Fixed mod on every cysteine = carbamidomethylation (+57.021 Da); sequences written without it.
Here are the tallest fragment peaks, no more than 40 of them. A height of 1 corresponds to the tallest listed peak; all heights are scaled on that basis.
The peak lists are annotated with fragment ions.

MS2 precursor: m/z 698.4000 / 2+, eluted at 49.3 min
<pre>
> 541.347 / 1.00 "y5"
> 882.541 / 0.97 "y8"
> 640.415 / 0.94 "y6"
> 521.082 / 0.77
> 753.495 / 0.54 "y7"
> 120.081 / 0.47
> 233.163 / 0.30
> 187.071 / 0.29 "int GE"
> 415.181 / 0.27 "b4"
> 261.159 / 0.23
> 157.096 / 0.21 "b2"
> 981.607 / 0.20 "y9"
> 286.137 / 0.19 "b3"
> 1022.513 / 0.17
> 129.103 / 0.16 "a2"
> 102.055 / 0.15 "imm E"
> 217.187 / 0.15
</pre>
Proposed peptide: VGEEVEIVGIRPV, probability 90%
Modifications: none
Monoisotopic mass: 1394.7769 Da
Mass error: +6.1 ppm
Share of listed intensity explained: 70%
Bond coverage: 7 of 12
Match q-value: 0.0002
Order not fixed by the main ion series: V1-G2, G9-V13

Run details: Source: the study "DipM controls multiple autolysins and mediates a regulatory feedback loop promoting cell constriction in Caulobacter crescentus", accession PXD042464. Sample from Caulobacter vibrioides. Recorded for this sample: strain: NA1000 derivative; material: cells; extract: anti-FLAG co-immunoprecipitation after formaldehyde crosslinking. Digestion: trypsin. Acquired on Q Exactive Plus with HCD.